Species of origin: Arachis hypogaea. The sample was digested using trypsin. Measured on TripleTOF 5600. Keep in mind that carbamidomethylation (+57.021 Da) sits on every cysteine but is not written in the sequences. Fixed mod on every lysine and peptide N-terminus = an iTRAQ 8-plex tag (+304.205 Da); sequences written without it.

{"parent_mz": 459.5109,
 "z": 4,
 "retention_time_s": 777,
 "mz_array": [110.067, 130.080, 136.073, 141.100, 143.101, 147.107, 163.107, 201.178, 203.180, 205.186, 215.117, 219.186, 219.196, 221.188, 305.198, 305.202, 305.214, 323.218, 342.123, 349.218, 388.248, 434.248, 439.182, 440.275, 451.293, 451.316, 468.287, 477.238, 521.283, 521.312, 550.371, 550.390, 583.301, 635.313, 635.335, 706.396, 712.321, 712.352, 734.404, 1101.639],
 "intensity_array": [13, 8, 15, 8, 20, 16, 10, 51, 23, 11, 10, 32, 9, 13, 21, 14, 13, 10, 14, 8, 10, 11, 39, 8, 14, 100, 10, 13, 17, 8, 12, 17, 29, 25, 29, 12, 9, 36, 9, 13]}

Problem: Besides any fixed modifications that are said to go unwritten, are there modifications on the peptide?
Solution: Modifications to report: none.

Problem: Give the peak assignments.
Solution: 451.316 is y1, 550.390 is y2, 1101.639 is y7, 521.283 is b2, 635.335 is b3, 734.404 is b4, 706.396 is y10-18^2, 439.182 is internal PPED, 305.214 is cleaved tag

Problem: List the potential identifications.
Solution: TDNVPPEDIVK (high, 99%)

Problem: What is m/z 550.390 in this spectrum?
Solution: m/z 550.390 is labelled y2, which refers to the last 2 residues (VK), charge 1+.

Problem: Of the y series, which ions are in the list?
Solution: y1, y2 and y7.

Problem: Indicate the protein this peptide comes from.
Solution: Ribulose bisphosphate carboxylase/oxygenase activase, chloroplastic (Ahy_B07g087748, A0A444YCV9), residues 363 to 373.

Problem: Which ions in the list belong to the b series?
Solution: b2, b3 and b4.